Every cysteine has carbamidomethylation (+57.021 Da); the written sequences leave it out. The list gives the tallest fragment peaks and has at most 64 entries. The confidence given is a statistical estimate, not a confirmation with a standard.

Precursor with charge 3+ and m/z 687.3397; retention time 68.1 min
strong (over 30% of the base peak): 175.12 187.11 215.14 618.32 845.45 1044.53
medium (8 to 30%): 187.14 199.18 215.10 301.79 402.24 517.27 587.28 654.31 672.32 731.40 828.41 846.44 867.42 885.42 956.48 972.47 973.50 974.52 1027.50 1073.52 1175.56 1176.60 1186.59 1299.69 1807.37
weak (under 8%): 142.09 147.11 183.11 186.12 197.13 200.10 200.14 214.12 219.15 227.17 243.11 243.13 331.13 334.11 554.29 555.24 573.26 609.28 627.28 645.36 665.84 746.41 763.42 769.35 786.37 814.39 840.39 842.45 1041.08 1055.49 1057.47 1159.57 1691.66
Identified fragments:
mz,ion
175.12,y1 +R
402.24,y3 +QV
517.27,y4 +D
618.32,y5 +T
731.40,y6 +L
845.45,y7 +N
973.50,y8 +Q
1044.53,y9 +A
1175.56,y10 +M
243.13,b2 +EL
573.26,b5 +TDN
672.32,b6 +V
786.37,b7 +N
885.42,b8 +V
828.41,y7-NH3
956.48,y8-NH3
1027.50,y9-NH3
555.24,b5-H2O
654.31,b6-H2O
769.35,b7-NH3
867.42,b8-H2O
215.14,a2
186.12,int(NV-CO)
200.10,int(AQ)
214.12,int(NV)
243.11,int(QN)
331.13,int(TDN)
Potential peptides:
1. ELTDNVNVMAQNLTDQVR 99%
Elemental formula: C84H142N26O32S
Precursor error: -1.5 ppm
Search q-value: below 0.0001
Residues whose order the peaks leave open: E1-L2, T3-N5, Q16-V17
Probably mixed in: DVADM[+15.9949]LTLLTGTNLSHESK (3+, m/z 687.68): y1 147.11, b2 215.10, y5 587.28, y9 972.47, y10 1073.52, y12 1299.69

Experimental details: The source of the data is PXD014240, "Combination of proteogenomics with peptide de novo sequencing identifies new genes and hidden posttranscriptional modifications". Taxonomy: Sordaria macrospora. Recorded for this sample: strain: R19027 (wild type); genotype: wild type; genome: PRJNA391581; material: mycelium; time: 7 days; medium: BMM liquid medium; method: trypsin digestion, pH 8. Protease used: trypsin.